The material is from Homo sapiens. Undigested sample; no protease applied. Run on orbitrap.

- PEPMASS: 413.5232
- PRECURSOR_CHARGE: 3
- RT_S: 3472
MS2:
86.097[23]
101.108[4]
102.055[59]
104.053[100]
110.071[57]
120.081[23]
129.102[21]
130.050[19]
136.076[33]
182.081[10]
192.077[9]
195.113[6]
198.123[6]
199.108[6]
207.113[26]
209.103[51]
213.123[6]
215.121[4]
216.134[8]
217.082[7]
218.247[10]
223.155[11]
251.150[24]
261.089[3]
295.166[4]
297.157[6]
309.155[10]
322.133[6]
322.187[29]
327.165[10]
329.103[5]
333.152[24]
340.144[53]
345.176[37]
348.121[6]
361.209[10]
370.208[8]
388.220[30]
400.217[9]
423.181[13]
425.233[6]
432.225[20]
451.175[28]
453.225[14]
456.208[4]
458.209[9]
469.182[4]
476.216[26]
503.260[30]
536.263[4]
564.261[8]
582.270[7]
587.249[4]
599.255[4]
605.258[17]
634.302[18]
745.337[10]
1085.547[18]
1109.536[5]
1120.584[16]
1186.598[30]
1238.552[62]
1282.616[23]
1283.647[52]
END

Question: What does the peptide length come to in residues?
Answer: Peptide length = 10 residues.

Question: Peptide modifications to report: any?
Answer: None.

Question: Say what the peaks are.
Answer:
* 182.081 = y1
* 295.166 = y2
* 432.225 = y3
* 503.260 = y4
* 634.302 = y5
* 216.134 = b2
* 345.176 = b3
* 476.216 = b4
* 605.258 = b5
* 745.337 = y6-H2O
* 198.123 = b2-H2O
* 199.108 = b2-NH3
* 327.165 = b3-H2O
* 458.209 = b4-H2O
* 587.249 = b5-H2O
* 101.108 = a1
* 1238.552 = precursor
* 322.187 = internal AHL
* 340.144 = internal MAH
* 348.121 = internal SEM
* 453.225 = internal MAHL
* 469.182 = internal EMAH
* 86.097 = imm(L/I)
* 102.055 = imm(E)
* 104.053 = imm(M)
* 110.071 = imm(H)
* 136.076 = imm(Y)

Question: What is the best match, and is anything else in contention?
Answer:
1. KSEMEMAHLY (confidence 99%)

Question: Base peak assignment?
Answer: The identity of the m/z 104.053 peak is imm(M): the immonium ion of methionine.

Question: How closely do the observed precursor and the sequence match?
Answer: Error +0.5 ppm vs. calculated m/z 413.5230.

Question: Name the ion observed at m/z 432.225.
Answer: The peak at m/z 432.225 is y3: the last 3 residues (HLY), charge 1+.

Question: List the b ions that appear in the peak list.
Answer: b2, b3, b4 and b5.